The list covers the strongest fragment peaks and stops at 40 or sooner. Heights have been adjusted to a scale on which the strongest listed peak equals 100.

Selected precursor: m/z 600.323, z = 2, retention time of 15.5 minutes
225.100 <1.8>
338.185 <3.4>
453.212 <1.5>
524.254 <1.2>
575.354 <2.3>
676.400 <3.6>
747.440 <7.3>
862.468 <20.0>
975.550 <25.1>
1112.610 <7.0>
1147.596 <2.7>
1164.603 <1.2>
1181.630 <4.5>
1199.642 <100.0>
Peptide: SHLDATTVLSR, confident
Formula: C50H86N16O18
Bond coverage: 6 of 10
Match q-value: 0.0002
Fragment assignments:
575.354,y5
676.400,y6
747.440,y7
862.468,y8
975.550,y9
1112.610,y10
225.100,b2
338.185,b3
453.212,b4
524.254,b5
1199.642,p

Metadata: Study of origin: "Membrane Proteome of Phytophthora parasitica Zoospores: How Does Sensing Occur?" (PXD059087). Biological source: Phytophthora nicotianae. Conditions of this sample: material: zoospore flagella membrane fraction; time: zoospore stage; medium: V8 liquid medium, then 2% water agar for 7 days, zoospores released in water; extract: membrane-enriched (Mem-PER), SDS-PAGE gel band in-gel tryptic digest. Protein cleavage by trypsin. Recorded on timsTOF Pro.